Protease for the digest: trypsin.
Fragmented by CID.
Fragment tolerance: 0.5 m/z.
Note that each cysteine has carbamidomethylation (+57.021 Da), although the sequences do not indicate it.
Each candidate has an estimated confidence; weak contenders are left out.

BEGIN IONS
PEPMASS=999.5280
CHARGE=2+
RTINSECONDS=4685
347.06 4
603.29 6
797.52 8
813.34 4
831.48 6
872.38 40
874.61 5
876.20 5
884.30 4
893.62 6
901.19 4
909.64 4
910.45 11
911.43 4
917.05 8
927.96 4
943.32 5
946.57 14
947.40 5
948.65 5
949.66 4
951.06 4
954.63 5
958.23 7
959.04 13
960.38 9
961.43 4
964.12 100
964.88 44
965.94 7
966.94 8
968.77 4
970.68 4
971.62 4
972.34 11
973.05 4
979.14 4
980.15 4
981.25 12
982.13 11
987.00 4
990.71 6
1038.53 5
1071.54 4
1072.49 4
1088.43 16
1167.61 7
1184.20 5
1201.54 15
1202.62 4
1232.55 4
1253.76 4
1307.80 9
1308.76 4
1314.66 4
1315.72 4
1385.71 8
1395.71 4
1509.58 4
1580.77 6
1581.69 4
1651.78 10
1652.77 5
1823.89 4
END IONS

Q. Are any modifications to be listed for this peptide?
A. No, none to report.

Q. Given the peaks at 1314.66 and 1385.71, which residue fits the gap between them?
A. The residue matching the gap of 71.05 is alanine (A), residue mass 71.04.

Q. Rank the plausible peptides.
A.
* VVDGEIALLQEDLNAATAR - very strong

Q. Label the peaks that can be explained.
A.
347.06  y3
603.29  y6
797.52  b8
813.34  y8-H2O
831.48  y8
910.45  b9
911.43  b9 isotope
943.32  y9-NH3
960.38  y9
961.43  y9 isotope
1038.53  b10
1071.54  y10-NH3
1088.43  y10
1167.61  b11
1201.54  y11
1202.62  y11 isotope
1314.66  y12
1315.72  y12 isotope
1385.71  y13
1395.71  b13
1509.58  b14
1580.77  b15
1581.69  b15 isotope
1651.78  b16
1652.77  b16 isotope
1823.89  b18

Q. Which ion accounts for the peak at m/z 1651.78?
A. The signal at m/z 1651.78 corresponds to b16, namely the first 16 residues (VVDGEIALLQEDLNAA), charge 1+.

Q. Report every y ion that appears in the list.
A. y3, y6, y8, y9, y10, y11, y12 and y13.

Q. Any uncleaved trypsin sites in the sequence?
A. Zero missed sites.